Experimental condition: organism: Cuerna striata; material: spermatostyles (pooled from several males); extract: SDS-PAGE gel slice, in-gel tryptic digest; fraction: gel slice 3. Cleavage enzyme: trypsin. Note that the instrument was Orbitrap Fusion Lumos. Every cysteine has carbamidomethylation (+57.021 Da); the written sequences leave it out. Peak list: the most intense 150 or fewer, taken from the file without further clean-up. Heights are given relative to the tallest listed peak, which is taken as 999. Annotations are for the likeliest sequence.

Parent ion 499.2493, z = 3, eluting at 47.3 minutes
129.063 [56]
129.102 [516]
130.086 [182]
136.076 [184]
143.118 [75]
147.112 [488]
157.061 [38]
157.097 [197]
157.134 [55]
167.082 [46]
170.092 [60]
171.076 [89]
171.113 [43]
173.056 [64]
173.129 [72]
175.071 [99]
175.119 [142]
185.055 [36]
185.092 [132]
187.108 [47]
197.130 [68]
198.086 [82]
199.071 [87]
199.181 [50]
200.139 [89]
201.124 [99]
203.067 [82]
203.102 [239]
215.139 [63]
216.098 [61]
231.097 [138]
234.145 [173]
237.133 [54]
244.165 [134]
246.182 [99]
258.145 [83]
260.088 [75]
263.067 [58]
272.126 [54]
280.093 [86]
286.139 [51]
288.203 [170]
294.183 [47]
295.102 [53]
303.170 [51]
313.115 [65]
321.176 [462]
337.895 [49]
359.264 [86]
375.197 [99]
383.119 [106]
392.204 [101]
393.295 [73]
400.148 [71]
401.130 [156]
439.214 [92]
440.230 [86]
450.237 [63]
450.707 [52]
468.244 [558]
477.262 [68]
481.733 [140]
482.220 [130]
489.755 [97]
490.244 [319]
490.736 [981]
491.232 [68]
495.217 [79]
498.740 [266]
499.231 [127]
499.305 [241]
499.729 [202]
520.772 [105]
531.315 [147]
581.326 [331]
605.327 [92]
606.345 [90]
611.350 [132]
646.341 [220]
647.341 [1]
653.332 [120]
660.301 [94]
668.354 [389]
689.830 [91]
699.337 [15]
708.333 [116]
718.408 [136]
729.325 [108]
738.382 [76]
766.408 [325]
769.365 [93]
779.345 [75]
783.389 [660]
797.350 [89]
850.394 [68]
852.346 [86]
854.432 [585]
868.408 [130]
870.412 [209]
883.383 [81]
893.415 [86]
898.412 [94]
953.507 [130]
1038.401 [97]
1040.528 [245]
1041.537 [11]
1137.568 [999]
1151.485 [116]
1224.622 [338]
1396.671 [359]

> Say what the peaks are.
y7 at 783.389 | y8 at 854.432 | y9-H2O 2+ at 468.244 | a2 at 129.102 | y1 at 147.112 | y14 at 1396.671 | y12 at 1224.622 | y10 at 1040.528 | y6 at 646.341 | b2 at 157.097 | y1-NH3 at 130.086 | y5 at 531.315 | y9 at 953.507 | y10 2+ at 520.772 | y7 2+ at 392.204 | y2 at 246.182 | y14-H2O 2+ at 689.830 | y3 at 359.264 | internal SVA at 258.145 | internal GDS at 260.088 | y9 2+ at 477.262 | b9 at 850.394 | b3 at 272.126 | internal GDL at 286.139 | y10 isotope at 1041.537 | y6 isotope at 647.341

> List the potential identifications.
VGDSPSVAHDGDLVK
Estimated confidence: firm, 99%
Next best: none

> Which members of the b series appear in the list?
b2, b3 and b9.

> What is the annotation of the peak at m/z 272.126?
m/z 272.126 is labelled b3, which refers to the first 3 residues (VGD), charge 1+.